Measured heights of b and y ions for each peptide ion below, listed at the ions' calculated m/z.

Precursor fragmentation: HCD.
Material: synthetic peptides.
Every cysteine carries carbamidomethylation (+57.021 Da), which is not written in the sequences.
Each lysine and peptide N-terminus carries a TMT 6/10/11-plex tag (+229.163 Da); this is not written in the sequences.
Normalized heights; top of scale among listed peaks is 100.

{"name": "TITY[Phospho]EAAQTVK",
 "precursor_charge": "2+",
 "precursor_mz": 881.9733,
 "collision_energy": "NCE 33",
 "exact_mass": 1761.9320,
 "peak_list": [[331.218, 37.01, "b1"], [376.276, 100.00, "y1"], [444.302, 41.99, "b2"], [475.344, 24.00, "y2"], [545.350, 18.01, "b3"], [576.392, 32.01, "y3"], [704.450, 20.00, "y4"], [775.488, 22.00, "y5"], [788.379, 8.00, "b4"], [846.525, 23.00, "y6"], [917.422, 20.00, "b5"], [975.567, 14.00, "y7"], [988.459, 24.00, "b6"], [1059.496, 22.00, "b7"], [1187.555, 17.00, "b8"], [1218.597, 6.00, "y8"], [1288.602, 5.00, "b9"], [1319.645, 26.00, "y9"], [1432.729, 14.00, "y10"]]}

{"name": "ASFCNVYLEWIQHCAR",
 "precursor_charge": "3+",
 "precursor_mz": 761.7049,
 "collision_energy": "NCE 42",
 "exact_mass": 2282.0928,
 "peak_list": [[175.119, 29.00, "y1"], [246.156, 6.00, "y2"], [301.207, 15.00, "b1"], [388.239, 36.01, "b2"], [406.187, 18.99, "y3"], [535.308, 40.99, "b3"], [543.246, 20.00, "y4"], [671.304, 23.00, "y5"], [695.338, 33.01, "b4"], [784.388, 18.99, "y6"], [809.381, 100.00, "b5"], [908.450, 41.99, "b6"], [970.468, 23.00, "y7"], [1071.513, 12.00, "b7"], [1099.510, 17.00, "y8"], [1212.594, 10.00, "y9"], [1313.640, 4.00, "b9"], [1375.658, 7.00, "y10"]]}

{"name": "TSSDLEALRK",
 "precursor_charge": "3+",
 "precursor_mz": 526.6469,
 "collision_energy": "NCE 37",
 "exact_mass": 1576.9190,
 "peak_list": [[266.692, 2.00, "y2^2"], [323.234, 2.00, "y3^2"], [331.218, 7.00, "b1"], [358.753, 49.00, "y4^2"], [376.276, 30.00, "y1"], [418.250, 3.00, "b2"], [423.274, 2.00, "y5^2"], [479.816, 100.00, "y6^2"], [505.282, 6.00, "b3"], [537.329, 3.00, "y7^2"], [580.845, 4.00, "y8^2"], [601.833, 10.00, "b9^2"], [620.309, 95.02, "b4"], [624.361, 17.00, "y9^2"], [716.498, 2.00, "y4"], [733.393, 25.00, "b5"], [862.436, 27.00, "b6"], [933.473, 12.00, "b7"], [1046.557, 3.00, "b8"]]}

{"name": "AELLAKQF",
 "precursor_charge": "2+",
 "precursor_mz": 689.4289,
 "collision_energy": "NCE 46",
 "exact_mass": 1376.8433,
 "peak_list": [[166.086, 1.00, "y1"], [294.145, 1.00, "y2"], [301.207, 27.00, "b1"], [430.250, 100.00, "b2"], [542.860, 4.00, "b6^2"], [543.334, 68.02, "b3"], [651.403, 11.00, "y3"], [656.418, 43.99, "b4"], [722.440, 11.00, "y4"], [727.455, 20.00, "b5"], [835.524, 4.00, "y5"], [948.608, 2.00, "y6"]]}

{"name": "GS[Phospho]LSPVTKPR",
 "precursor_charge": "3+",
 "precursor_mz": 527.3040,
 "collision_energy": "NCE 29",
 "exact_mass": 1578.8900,
 "peak_list": [[175.119, 18.01, "y1"], [272.172, 15.00, "y2"], [287.192, 5.00, "b1"], [315.218, 5.00, "y3^2"], [365.742, 12.00, "y4^2"], [454.190, 10.00, "b2"], [463.803, 100.00, "y6^2"], [507.319, 21.00, "y7^2"], [563.861, 50.00, "y8^2"], [654.870, 11.00, "b8^2"], [703.396, 5.00, "b9^2"]]}

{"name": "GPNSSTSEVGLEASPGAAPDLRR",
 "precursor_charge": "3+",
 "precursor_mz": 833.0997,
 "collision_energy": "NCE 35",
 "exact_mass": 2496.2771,
 "peak_list": [[175.119, 64.40, "y1"], [222.656, 49.32, "y3^2"], [280.169, 4.11, "y4^2"], [287.192, 17.81, "b1"], [328.696, 15.06, "y5^2"], [331.220, 13.70, "y2"], [364.214, 6.85, "y6^2"], [444.304, 42.46, "y3"], [476.770, 50.68, "y9^2"], [498.287, 12.33, "b3"], [520.286, 23.29, "y10^2"], [555.804, 21.92, "y11^2"], [585.319, 19.18, "b4"], [620.326, 5.48, "y12^2"], [656.384, 9.59, "y5"], [672.351, 23.29, "b5"], [705.378, 15.06, "y14^2"], [754.913, 23.29, "y15^2"], [773.399, 31.52, "b6"], [798.458, 6.85, "y7"], [860.431, 31.52, "b7"], [952.532, 35.62, "y9"], [989.474, 100.00, "b8"], [1039.564, 15.06, "y10"], [1088.542, 42.46, "b9"], [1106.054, 9.59, "y22^2"], [1110.601, 12.33, "y11"], [1145.564, 79.44, "b10"], [1162.090, 20.54, "b22^2"], [1239.644, 9.59, "y12"], [1258.648, 19.18, "b11"], [1387.690, 17.81, "b12"], [1409.750, 9.59, "y14"], [1458.727, 9.59, "b13"], [1545.759, 9.59, "b14"]]}

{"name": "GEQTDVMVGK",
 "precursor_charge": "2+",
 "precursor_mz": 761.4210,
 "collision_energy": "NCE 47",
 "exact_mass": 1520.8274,
 "peak_list": [[287.192, 30.00, "b1"], [376.276, 16.00, "y1"], [416.234, 50.00, "b2"], [433.297, 29.00, "y2"], [532.366, 13.00, "y3"], [544.293, 22.00, "b3"], [645.341, 8.00, "b4"], [663.406, 7.00, "y4"], [760.367, 100.00, "b5"], [762.474, 4.00, "y5"], [859.436, 14.00, "b6"], [877.501, 2.00, "y6"], [990.476, 6.00, "b7"]]}

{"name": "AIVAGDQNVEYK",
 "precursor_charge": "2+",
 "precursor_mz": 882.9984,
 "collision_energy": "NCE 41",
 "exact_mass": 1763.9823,
 "peak_list": [[301.207, 100.00, "b1"], [376.276, 26.00, "y1"], [414.291, 77.00, "b2"], [513.360, 40.99, "b3"], [539.339, 28.00, "y2"], [584.397, 17.00, "b4"], [641.418, 6.00, "b5"], [668.382, 14.00, "y3"], [756.445, 20.00, "b6"], [767.450, 6.00, "y4"], [881.493, 3.00, "y5"], [884.504, 6.00, "b7"], [998.547, 8.00, "b8"], [1009.552, 3.00, "y6"], [1097.615, 2.00, "b9"], [1181.600, 2.00, "y8"], [1226.658, 2.00, "b10"], [1252.637, 2.00, "y9"], [1351.706, 1.00, "y10"]]}

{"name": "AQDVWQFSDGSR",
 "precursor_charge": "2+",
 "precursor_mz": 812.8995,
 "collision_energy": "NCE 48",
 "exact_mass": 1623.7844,
 "peak_list": [[175.119, 37.99, "y1"], [262.151, 3.00, "y2"], [301.207, 28.00, "b1"], [319.172, 66.99, "y3"], [429.266, 16.00, "b2"], [434.199, 4.00, "y4"], [521.231, 2.00, "y5"], [544.293, 100.00, "b3"], [643.361, 18.01, "b4"], [668.300, 2.00, "y6"], [829.441, 2.00, "b5"], [1081.506, 2.00, "y9"]]}

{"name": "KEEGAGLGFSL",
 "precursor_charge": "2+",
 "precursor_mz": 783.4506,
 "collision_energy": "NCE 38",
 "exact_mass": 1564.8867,
 "peak_list": [[132.102, 9.00, "y1"], [219.134, 40.99, "y2"], [366.202, 3.00, "y3"], [487.290, 18.99, "b5^2"], [515.800, 79.00, "b6^2"], [572.342, 43.99, "b7^2"], [587.428, 6.00, "b1"], [600.853, 100.00, "b8^2"], [674.387, 21.00, "b9^2"], [716.471, 3.00, "b2"], [717.903, 10.00, "b10^2"], [845.513, 3.00, "b3"], [902.535, 3.00, "b4"], [973.572, 5.00, "b5"], [1030.593, 9.00, "b6"], [1143.677, 4.00, "b7"], [1200.699, 7.00, "b8"]]}

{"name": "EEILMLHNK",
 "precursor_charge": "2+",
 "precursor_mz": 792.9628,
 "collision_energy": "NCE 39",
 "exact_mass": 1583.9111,
 "peak_list": [[359.213, 37.01, "b1"], [376.276, 47.00, "y1"], [488.255, 100.00, "b2"], [490.319, 77.98, "y2"], [601.339, 77.98, "b3"], [627.378, 70.02, "y3"], [714.424, 97.02, "b4"], [740.462, 29.00, "y4"], [845.464, 97.02, "b5"], [871.502, 32.01, "y5"], [958.548, 52.00, "b6"], [984.586, 22.00, "y6"], [1095.607, 12.00, "b7"], [1097.670, 8.00, "y7"], [1209.650, 4.00, "b8"], [1226.713, 6.00, "y8"]]}